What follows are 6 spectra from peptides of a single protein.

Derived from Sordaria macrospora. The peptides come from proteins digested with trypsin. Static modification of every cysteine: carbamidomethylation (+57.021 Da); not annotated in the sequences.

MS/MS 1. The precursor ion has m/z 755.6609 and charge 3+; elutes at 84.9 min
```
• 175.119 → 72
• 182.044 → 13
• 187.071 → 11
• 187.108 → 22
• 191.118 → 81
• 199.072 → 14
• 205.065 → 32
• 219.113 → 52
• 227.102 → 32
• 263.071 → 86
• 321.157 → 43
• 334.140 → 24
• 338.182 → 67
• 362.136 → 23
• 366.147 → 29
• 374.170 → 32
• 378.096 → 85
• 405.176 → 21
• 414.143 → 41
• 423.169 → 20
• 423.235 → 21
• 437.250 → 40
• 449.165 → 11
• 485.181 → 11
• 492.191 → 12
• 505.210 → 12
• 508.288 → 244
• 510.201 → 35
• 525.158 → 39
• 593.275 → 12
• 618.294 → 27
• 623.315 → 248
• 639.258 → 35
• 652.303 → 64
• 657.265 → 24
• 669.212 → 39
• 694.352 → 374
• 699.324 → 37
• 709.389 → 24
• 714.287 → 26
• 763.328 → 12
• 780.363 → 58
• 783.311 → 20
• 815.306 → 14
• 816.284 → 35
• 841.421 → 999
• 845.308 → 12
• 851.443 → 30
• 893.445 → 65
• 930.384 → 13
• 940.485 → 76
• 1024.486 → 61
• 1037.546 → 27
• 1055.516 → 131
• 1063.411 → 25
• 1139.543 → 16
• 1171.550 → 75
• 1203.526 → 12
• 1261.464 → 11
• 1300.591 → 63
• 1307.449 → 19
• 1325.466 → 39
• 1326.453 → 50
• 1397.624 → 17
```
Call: AFM(ox)GSFGSFDM(ox)DVFADAVYR, probability 99%
Peak identities: 175.12 is y1; 338.18 is y2; 437.25 is y3; 508.29 is y4; 623.32 is y5; 694.35 is y6; 841.42 is y7; 940.49 is y8; 1055.52 is y9; 219.11 is b2; 366.15 is b3; 423.17 is b4; 510.20 is b5; 657.27 is b6; 714.29 is b7; 1063.41 is b10; 321.16 is y2-NH3; 492.19 is b5-H2O; 593.28 is b6-CH4SO; 639.26 is b6-H2O; 783.31 is b8-H2O; 930.38 is b9-H2O; 191.12 is a2; 187.07 is internal AD; 205.07 is internal M(ox)G; 263.07 is internal DM(ox); 334.14 is internal FAD; 362.14 is internal M(ox)DV; 378.10 is internal DM(ox)D; 405.18 is internal FADA

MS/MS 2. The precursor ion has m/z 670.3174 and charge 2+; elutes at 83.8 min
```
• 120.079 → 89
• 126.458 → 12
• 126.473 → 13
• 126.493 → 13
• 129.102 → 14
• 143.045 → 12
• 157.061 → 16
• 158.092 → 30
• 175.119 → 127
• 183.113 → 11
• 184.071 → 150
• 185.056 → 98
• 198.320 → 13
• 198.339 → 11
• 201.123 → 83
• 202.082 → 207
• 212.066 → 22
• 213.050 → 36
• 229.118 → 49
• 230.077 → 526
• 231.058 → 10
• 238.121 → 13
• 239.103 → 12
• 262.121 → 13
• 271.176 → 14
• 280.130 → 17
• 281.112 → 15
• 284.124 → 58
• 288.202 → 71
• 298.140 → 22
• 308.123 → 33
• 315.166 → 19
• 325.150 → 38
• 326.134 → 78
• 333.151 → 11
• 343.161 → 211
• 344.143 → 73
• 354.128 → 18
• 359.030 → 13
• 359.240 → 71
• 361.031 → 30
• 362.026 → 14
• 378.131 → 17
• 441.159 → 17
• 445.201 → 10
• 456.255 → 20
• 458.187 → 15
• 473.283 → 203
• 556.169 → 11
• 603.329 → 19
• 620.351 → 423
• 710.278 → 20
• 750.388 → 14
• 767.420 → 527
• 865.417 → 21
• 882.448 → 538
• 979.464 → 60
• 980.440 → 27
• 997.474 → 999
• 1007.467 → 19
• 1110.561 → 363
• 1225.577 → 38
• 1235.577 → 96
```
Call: NDLDDFFNALR, probability 99%
Peak identities: 175.12 is y1; 288.20 is y2; 359.24 is y3; 473.28 is y4; 620.35 is y5; 767.42 is y6; 882.45 is y7; 997.47 is y8; 1110.56 is y9; 1225.58 is y10; 230.08 is b2; 343.16 is b3; 458.19 is b4; 158.09 is y1-NH3; 271.18 is y2-NH3; 456.26 is y4-NH3; 603.33 is y5-NH3; 750.39 is y6-NH3; 865.42 is y7-NH3; 979.46 is y8-H2O; 980.44 is y8-NH3; 212.07 is b2-H2O; 213.05 is b2-NH3; 325.15 is b3-H2O; 326.13 is b3-NH3; 441.16 is b4-NH3; 202.08 is a2; 315.17 is a3; 201.12 is internal DL-CO; 229.12 is internal DL; 262.12 is internal FN; 344.14 is internal DLD; 378.13 is internal DDF; 120.08 is immonium F

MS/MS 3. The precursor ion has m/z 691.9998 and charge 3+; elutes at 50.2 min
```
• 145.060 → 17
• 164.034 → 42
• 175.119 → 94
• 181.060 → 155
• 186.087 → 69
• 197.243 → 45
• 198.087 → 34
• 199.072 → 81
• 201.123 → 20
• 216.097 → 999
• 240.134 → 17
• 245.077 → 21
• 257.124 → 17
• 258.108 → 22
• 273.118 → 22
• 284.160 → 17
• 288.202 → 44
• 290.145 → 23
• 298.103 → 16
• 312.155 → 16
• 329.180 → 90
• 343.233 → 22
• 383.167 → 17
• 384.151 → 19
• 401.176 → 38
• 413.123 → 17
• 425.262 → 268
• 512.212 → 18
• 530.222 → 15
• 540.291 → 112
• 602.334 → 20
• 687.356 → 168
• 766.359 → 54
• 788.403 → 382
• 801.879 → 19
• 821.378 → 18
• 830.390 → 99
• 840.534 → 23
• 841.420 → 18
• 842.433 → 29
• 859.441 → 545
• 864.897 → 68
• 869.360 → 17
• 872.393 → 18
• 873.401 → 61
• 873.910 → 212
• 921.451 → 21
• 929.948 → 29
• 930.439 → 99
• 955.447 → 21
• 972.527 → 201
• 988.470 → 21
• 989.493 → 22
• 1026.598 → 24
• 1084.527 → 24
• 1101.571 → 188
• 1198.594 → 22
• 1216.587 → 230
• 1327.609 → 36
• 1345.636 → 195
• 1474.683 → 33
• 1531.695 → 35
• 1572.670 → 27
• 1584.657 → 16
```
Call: SQISGAGQEDELATFDHLR, probability 99%
Peak identities: 175.12 is y1; 288.20 is y2; 425.26 is y3; 540.29 is y4; 687.36 is y5; 788.40 is y6; 859.44 is y7; 972.53 is y8; 1101.57 is y9; 1216.59 is y10; 1345.64 is y11; 873.40 is y16++; 929.95 is y17++; 216.10 is b2; 329.18 is b3; 821.38 is y15-NH3++; 864.90 is y16-NH3++; 198.09 is b2-H2O; 199.07 is b2-NH3; 312.16 is b3-NH3; 145.06 is internal SG; 186.09 is internal GQ; 201.12 is internal IS; 245.08 is internal ED; 257.12 is internal AGQ; 258.11 is internal QE; 273.12 is internal SGAG

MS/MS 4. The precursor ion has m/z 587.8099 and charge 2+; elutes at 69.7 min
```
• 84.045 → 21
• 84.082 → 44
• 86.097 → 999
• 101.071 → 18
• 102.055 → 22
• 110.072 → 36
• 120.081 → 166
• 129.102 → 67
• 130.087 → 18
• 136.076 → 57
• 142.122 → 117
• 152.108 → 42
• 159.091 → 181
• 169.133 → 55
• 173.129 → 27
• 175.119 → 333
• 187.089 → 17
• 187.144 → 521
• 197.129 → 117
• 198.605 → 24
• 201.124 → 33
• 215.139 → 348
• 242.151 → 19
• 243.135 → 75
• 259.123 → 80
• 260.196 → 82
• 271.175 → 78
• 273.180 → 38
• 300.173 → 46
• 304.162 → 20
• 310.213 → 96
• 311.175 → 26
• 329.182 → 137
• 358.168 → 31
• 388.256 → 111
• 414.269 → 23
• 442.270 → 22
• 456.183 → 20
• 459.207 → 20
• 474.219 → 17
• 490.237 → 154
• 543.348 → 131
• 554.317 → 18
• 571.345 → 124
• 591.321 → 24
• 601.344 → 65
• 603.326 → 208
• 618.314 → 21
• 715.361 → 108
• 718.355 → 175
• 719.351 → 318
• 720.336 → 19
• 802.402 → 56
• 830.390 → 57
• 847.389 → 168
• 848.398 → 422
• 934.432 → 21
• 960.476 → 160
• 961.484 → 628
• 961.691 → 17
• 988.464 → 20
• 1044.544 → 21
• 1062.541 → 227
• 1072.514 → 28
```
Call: LTLEDIWER, probability 99%
Peak identities: 175.12 is y1; 304.16 is y2; 490.24 is y3; 603.33 is y4; 718.36 is y5; 847.39 is y6; 960.48 is y7; 215.14 is b2; 197.13 is b2-H2O; 310.21 is b3-H2O; 187.14 is a2; 243.14 is internal LE; 300.17 is internal IW; 459.21 is internal TLED; 84.05 is immonium E-H2O; 86.10 is immonium L/I; 102.06 is immonium E; 159.09 is immonium W

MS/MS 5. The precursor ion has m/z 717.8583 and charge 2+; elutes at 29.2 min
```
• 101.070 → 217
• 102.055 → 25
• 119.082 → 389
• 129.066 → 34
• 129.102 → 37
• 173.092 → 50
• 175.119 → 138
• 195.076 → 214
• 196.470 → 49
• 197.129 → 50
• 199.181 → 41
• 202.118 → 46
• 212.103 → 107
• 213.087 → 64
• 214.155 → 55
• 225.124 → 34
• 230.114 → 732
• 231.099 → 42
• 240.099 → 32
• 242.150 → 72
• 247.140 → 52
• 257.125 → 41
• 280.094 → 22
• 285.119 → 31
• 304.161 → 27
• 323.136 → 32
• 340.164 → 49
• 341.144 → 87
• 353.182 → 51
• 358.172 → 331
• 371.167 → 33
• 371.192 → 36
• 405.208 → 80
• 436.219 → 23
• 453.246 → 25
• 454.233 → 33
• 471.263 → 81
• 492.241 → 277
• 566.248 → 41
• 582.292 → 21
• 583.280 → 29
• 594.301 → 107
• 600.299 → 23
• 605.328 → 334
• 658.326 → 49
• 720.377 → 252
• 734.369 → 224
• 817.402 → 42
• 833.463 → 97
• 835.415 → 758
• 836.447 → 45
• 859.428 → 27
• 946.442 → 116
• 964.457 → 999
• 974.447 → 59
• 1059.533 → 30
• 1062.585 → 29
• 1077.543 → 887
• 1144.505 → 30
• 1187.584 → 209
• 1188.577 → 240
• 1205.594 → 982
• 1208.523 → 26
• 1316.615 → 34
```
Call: TQQLETELSTER, probability 99%
Peak identities: 175.12 is y1; 304.16 is y2; 405.21 is y3; 492.24 is y4; 605.33 is y5; 734.37 is y6; 835.42 is y7; 964.46 is y8; 1077.54 is y9; 1205.59 is y10; 230.11 is b2; 358.17 is b3; 600.30 is b5; 817.40 is y7-H2O; 946.44 is y8-H2O; 1059.53 is y9-H2O; 1187.58 is y10-H2O; 1188.58 is y10-NH3; 594.30 is y10-H2O++; 658.33 is y11-H2O++; 212.10 is b2-H2O; 213.09 is b2-NH3; 340.16 is b3-H2O; 341.14 is b3-NH3; 453.25 is b4-H2O; 454.23 is b4-NH3; 582.29 is b5-H2O; 202.12 is a2; 214.16 is internal QL-CO; 231.10 is internal ET; 242.15 is internal QL; 257.13 is internal QQ; 353.18 is internal QLE-H2O; 371.19 is internal QLE; 101.07 is immonium Q; 102.06 is immonium E

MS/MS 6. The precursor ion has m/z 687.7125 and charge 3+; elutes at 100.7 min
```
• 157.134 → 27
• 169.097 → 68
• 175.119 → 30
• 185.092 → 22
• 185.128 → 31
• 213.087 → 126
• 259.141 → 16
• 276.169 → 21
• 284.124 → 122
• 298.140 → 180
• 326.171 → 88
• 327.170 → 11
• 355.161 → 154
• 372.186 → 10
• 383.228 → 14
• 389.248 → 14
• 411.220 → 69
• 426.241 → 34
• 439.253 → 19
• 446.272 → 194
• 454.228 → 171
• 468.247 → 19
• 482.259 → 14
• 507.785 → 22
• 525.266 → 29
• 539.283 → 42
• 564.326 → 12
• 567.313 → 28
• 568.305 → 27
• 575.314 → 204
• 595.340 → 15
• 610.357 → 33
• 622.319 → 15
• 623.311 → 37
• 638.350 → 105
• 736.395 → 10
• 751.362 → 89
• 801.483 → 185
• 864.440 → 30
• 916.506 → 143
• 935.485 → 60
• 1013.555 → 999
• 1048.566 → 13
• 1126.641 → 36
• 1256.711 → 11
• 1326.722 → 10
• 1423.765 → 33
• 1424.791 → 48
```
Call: LAPADAVPAELPDLLEGITR, probability 99%
Peak identities: 175.12 is y1; 276.17 is y2; 389.25 is y3; 446.27 is y4; 575.31 is y5; 801.48 is y7; 916.51 is y8; 1013.56 is y9; 1126.64 is y10; 1326.72 is y12; 1423.77 is y13; 185.13 is b2; 468.25 is b5; 539.28 is b6; 638.35 is b7; 935.49 is b10; 1048.57 is b11; 259.14 is y2-NH3; 157.13 is a2; 610.36 is a7; 169.10 is internal AP; 185.09 is internal PD-CO; 213.09 is internal PD; 284.12 is internal PAD; 298.14 is internal PAE; 326.17 is internal LPD; 355.16 is internal APAD; 439.25 is internal LPDL; 454.23 is internal PADAV

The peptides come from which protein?
Autophagy-related protein 11 (SMACR_04225, A0A8S8ZU56).

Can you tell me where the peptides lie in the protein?
SQISGAGQEDELATFDHLR (254-272), NDLDDFFNALR (362-372), TQQLETELSTER (512-523), LTLEDIWER (683-691), LAPADAVPAELPDLLEGITR (692-711), AFMGSFGSFDMDVFADAVYR (964-983).

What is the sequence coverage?
Coverage by residue: 91 of 1297 (7%).